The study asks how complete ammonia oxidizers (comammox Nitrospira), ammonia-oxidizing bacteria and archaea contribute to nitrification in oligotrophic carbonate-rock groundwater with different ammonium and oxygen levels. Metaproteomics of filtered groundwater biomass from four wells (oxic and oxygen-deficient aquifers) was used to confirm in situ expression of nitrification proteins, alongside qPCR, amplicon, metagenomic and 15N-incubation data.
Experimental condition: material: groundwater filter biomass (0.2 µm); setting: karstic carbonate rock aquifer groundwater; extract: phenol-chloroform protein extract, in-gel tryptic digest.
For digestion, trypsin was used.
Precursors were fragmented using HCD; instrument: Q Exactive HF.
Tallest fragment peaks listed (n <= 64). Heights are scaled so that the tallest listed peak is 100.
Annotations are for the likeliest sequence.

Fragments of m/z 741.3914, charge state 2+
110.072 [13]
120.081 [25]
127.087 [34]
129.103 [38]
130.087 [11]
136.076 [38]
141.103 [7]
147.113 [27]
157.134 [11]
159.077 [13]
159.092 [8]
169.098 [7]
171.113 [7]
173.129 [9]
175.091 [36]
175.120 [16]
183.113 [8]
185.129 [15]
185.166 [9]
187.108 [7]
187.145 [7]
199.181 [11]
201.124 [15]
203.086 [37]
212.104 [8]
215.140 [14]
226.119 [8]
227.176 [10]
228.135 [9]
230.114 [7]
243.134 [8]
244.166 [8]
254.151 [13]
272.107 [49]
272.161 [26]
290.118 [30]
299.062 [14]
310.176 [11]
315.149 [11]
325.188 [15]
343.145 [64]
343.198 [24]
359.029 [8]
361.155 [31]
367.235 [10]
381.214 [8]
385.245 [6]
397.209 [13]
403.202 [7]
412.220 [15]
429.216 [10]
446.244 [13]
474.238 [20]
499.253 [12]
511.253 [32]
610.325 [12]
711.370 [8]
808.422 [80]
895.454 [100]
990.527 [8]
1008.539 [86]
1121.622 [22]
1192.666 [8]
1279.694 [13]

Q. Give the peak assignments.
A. 147.113: y1 +K, 310.176: y2 +Y, 397.209: y3 +S, 511.253: y4 +N, 610.325: y5 +V, 711.370: y6 +T, 808.422: y7 +P, 895.454: y8 +S, 1008.539: y9 +L, 1121.622: y10 +I, 1192.666: y11 +A, 1279.694: y12 +S, 203.086: b2 +AM, 290.118: b3 +S, 361.155: b4 +A, 474.238: b5 +I, 129.103: y1-H2O, 130.087: y1-NH3, 990.527: y9-H2O, 272.107: b3-H2O, 343.145: b4-H2O, 175.091: a2, 446.244: a5, 157.134: int(AI-CO), 159.077: int(SA), 173.129: int(LS-CO), 183.113: int(LS-H2O), 185.129: int(AI), 199.181: int(IL-CO), 201.124: int(LS), 227.176: int(IL), 254.151: int(SAI-H2O), 272.161: int(SAI), 385.245: int(SAIL), 403.202: int(MSAI), 412.220: int(PTVN), 499.253: int(PTVNS), 136.076: imm(Y)

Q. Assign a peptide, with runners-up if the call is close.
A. AMSAILSPTVNSYK
How sure: very high
Alternatives: none found

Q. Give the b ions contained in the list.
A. b2, b3, b4 and b5.

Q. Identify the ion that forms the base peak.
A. Peak at m/z 895.454, assigned y8: the last 8 residues (SPTVNSYK), charge 1+.

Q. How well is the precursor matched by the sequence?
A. Taking 741.3871 as the calculated m/z, the error equals +5.9 ppm.